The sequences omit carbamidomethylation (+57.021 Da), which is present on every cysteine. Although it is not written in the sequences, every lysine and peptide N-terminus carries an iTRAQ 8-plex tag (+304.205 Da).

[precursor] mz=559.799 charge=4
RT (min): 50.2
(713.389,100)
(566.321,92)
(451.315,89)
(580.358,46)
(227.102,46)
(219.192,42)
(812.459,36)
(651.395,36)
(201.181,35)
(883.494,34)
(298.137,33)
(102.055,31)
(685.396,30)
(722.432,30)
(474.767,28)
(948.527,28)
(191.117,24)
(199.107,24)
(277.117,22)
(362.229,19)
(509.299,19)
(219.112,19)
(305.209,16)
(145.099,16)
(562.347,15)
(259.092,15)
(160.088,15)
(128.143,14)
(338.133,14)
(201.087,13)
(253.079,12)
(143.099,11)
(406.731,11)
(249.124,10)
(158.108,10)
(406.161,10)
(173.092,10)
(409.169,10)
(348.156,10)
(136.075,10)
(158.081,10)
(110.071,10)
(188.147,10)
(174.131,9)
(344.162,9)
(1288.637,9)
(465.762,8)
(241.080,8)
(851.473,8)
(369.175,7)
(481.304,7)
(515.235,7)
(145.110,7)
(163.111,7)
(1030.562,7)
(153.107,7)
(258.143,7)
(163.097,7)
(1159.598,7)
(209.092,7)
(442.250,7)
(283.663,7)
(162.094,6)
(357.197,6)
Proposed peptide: GFGFVAFEEPEAAEK
Confidence: high, 99%
Chemical formula: C90[13C]14H154N22[15N]2O30; Bond coverage: 14 of 14; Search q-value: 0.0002; Residues whose order the peaks leave open: none
Matched peaks:
(713.389,100) b4
(566.321,92) b3
(451.315,89) y1
(580.358,46) y2
(227.102,46) internal-EP
(219.192,42) unassigned
(812.459,36) b5
(651.395,36) y3
(201.181,35) unassigned
(883.494,34) b6
(298.137,33) internal-PEA
(102.055,31) imm. E
(685.396,30) a4
(722.432,30) y4
(474.767,28) y6(2+)
(948.527,28) y6
(191.117,24) internal-AF-CO
(199.107,24) internal-EP-CO
(277.117,22) internal-FE
(362.229,19) b1
(509.299,19) b2
(219.112,19) internal-AF
(305.209,16) intact tag
(145.099,16) unassigned
(562.347,15) y2-H2O
(259.092,15) internal-EE
(160.088,15) unassigned
(128.143,14) unassigned
(338.133,14) unassigned
(201.087,13) internal-EA
(253.079,12) unassigned
(143.099,11) unassigned
(406.731,11) unassigned
(249.124,10) internal-FE-CO
(158.108,10) unassigned
(406.161,10) internal-FEE
(173.092,10) internal-EA-CO
(409.169,10) unassigned
(348.156,10) internal-AFE
(136.075,10) unassigned
(158.081,10) unassigned
(110.071,10) unassigned
(188.147,10) unassigned
(174.131,9) unassigned
(344.162,9) unassigned
(1288.637,9) b9
(465.762,8) y6-H2O(2+)
(241.080,8) internal-EE-H2O
(851.473,8) y5
(369.175,7) internal-PEAA
(481.304,7) a2
(515.235,7) unassigned
(145.110,7) unassigned
(163.111,7) unassigned
(1030.562,7) b7
(153.107,7) unassigned
(258.143,7) unassigned
(163.097,7) unassigned
(1159.598,7) b8
(209.092,7) internal-EP-H2O
(442.250,7) unassigned
(283.663,7) unassigned
(162.094,6) unassigned
(357.197,6) unassigned

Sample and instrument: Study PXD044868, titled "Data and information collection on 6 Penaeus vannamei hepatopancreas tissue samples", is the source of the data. Taxon: Penaeus vannamei. The digestion used trypsin. Instrument used: Q Exactive HF.